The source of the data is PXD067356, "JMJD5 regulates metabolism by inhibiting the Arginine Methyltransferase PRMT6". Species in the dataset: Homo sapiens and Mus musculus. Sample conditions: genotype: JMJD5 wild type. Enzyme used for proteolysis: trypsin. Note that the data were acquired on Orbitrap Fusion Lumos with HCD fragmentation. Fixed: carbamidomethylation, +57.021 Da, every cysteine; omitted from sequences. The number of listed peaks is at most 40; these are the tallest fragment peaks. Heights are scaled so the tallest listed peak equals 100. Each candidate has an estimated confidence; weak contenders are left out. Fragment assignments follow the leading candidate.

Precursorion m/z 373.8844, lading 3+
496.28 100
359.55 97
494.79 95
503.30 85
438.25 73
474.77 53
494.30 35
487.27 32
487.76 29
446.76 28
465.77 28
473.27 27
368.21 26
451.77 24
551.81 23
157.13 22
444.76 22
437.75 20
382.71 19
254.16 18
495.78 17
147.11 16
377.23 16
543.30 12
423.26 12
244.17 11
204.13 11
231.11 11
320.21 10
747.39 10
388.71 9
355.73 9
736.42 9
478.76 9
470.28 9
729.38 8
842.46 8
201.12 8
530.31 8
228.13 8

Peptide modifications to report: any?
Yes. To be listed: carbamylation on the N-terminus.

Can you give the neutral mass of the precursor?
1118.631 Da, which is the difference m/z − 1.00728 multiplied by 3.

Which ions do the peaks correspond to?
y1+ 147.11, y2+ 204.13, y7++ 446.76, y8++ 503.30, b2+ 228.13, b5++ 320.21, b6++ 377.23, b8++ 487.27, y6-NH3++ 388.71, y7-NH3++ 438.25, y8-NH3++ 494.79, b6-NH3+ 736.42, b8-NH3++ 478.76, precursor-NH3+++ 368.21

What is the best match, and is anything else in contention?
[Carbamyl]-ALVRRNYGK
Certainty: strong, 85%

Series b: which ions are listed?
b2, b5, b6 and b8.

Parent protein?
Nuclear receptor corepressor 1 (NCOR1, O75376, Homo sapiens), residues 489 to 497 (not unique: other genes encoding it, 1).

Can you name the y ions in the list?
y1, y2, y7 and y8.